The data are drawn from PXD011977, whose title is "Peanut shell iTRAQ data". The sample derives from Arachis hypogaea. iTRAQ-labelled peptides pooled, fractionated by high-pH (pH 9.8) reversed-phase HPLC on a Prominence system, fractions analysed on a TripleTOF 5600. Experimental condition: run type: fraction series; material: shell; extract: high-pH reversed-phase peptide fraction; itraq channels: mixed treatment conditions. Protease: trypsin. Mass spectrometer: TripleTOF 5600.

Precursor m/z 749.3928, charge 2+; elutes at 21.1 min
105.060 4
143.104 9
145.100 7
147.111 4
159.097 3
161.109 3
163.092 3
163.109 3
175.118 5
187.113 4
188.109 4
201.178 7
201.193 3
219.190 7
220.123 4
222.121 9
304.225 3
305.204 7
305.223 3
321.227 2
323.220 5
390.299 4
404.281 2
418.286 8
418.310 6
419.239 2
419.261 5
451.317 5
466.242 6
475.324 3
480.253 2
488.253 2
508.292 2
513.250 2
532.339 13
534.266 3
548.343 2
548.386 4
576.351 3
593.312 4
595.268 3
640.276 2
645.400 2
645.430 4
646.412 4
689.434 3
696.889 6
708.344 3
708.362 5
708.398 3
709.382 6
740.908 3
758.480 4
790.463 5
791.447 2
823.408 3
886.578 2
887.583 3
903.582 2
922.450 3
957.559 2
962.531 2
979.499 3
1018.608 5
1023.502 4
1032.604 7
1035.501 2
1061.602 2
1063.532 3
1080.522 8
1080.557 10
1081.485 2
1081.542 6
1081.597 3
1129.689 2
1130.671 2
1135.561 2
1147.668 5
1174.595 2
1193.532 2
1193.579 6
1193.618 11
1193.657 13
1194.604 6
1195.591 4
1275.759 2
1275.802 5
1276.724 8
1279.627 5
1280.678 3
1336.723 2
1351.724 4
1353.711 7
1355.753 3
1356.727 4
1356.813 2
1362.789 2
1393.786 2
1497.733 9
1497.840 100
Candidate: (+304.21)-LGTVDIEYQR
Estimated probability: 0.90
Modifications: an iTRAQ 8-plex tag on the N-terminus | Chemical formula: C59[13C]7H108N17[15N]O21 | Precursor error: -28.8 ppm | Matched intensity: 16% | Residues whose order the peaks leave open: Y8-Q9
Annotated peaks: 175.118 -> y1 | 390.299 -> a1 | 418.286 -> b1 | 466.242 -> y3 | 475.324 -> b2 | 548.386 -> a3 | 576.351 -> b3 | 595.268 -> y4 | 708.362 -> y5 | 740.908 -> parent-NH3^2+ | 790.463 -> b5 | 823.408 -> y6 | 922.450 -> y7 | 1023.502 -> y8 | 1032.604 -> b7 | 1063.532 -> y9-NH3 | 1080.522 -> y9 | 1081.542 -> y9 M+1